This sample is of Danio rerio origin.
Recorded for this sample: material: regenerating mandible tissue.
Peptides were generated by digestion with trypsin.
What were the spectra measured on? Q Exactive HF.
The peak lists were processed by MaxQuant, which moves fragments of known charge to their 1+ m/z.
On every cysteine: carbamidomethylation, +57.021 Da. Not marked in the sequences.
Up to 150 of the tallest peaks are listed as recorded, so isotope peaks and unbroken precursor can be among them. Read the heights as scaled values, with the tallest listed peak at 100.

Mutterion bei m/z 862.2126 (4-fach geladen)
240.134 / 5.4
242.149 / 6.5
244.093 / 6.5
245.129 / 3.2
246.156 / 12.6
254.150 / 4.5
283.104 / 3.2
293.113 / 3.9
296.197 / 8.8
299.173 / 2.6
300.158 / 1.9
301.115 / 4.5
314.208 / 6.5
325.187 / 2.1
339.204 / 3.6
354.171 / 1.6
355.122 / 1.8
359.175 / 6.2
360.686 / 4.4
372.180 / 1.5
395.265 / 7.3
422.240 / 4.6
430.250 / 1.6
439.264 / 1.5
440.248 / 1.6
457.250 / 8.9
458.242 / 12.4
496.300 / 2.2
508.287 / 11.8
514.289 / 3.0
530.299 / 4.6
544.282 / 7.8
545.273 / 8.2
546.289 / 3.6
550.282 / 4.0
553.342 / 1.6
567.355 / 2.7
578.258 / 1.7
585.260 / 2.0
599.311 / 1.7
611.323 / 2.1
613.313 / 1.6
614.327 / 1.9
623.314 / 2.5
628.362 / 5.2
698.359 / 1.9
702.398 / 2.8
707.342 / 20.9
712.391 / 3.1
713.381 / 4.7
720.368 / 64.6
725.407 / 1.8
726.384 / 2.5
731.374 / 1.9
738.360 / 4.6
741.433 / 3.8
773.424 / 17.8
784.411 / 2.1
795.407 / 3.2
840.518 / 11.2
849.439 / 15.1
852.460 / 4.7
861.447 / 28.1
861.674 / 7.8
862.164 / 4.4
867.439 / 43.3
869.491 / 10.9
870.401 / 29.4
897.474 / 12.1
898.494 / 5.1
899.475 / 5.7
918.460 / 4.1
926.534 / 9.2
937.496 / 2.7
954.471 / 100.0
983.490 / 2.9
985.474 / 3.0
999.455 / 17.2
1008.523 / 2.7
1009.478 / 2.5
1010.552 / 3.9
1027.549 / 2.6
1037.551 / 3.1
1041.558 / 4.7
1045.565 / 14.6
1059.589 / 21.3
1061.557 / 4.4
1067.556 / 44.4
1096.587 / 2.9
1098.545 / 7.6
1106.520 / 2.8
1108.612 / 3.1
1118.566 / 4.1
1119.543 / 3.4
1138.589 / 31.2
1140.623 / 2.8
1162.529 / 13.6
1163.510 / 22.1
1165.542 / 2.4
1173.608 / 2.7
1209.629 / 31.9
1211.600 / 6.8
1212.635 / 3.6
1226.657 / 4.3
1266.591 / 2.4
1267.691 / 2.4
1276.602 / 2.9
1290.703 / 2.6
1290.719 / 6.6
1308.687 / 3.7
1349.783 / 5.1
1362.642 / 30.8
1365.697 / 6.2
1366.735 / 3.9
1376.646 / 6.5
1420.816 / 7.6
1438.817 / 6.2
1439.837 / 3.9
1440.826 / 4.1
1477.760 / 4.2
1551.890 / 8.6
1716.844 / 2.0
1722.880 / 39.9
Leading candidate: VLTVTAVRPTLESALQSANEGVAAISFPDAVYR (strong, 90%)
Mods: none
Theoretical neutral mass: 3444.8253 Da
Explained intensity: 44%
Cleavages seen: 14 of 32
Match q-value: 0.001
Protein match: Trifunctional purine biosynthetic protein adenosine-3 isoform X1 (gart, A0AC58JEW7)
Position in protein: 387-419
Interpreted peaks:
mz,ion
242.149,internal-LQ
244.093,internal-NE
245.129,internal-FP
283.104,internal-NEG-H2O
296.197,b3-H2O+
299.173,internal-GVAA
301.115,internal-NEG
314.208,b3+
360.686,y6++
395.265,b4-H2O+
508.287,y4+
567.355,b6-H2O+
623.314,y5+
720.368,y6+
840.518,b8+
849.439,y7-H2O+
867.439,y7+
954.471,y8+
1067.556,y9+
1138.589,y10+
1209.629,y11+
1290.703,y12-H2O+
1308.687,y12+
1349.783,b13-H2O+
1365.697,y13+
1420.816,b14-H2O+
1438.817,b14+
1477.760,y14-NH3+
1551.890,b15+